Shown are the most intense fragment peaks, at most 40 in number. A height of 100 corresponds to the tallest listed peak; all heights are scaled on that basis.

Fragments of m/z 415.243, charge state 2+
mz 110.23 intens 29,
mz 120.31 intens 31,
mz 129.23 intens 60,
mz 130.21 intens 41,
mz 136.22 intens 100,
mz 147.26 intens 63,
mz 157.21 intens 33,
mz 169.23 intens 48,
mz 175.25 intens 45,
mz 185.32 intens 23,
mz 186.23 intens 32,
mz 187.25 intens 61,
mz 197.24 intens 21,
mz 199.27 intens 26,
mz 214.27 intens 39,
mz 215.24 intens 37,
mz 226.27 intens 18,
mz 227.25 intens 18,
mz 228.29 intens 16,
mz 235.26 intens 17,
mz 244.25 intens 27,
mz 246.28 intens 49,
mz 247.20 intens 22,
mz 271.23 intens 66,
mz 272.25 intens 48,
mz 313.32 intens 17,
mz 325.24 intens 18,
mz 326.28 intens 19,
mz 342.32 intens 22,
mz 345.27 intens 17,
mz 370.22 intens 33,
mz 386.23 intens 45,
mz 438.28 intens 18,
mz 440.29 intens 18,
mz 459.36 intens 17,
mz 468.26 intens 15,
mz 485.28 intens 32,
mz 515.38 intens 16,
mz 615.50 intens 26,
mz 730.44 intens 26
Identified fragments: 129.23 = y1-H2O, 147.26 = y1, 187.25 = a2, 197.24 = b2-H2O, 244.25 = a3, 246.28 = y2, 345.27 = y3, 459.36 = y4, 468.26 = b5-NH3, 485.28 = b5, 615.50 = y6, 730.44 = y7
Assignment: VDGVNVVK (almost certain, 99%)
Calculated mass: 828.4705 Da | Matched intensity: 32% | Backbone bonds with an ion: 6 of 7 | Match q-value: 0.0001 | Source protein: Laminin subunit alpha (LOC412663, A0A7M7MR84)

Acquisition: This sample is of Apis mellifera origin. The sample: material: hemocytes; extract: cell-surface tryptic shaving peptides. Proteins were proteolysed with trypsin. Mass spectrometer: Orbitrap Exploris 240. Fragmentation method: HCD. Fragment masses are of low resolution, good to about 0.5 m/z.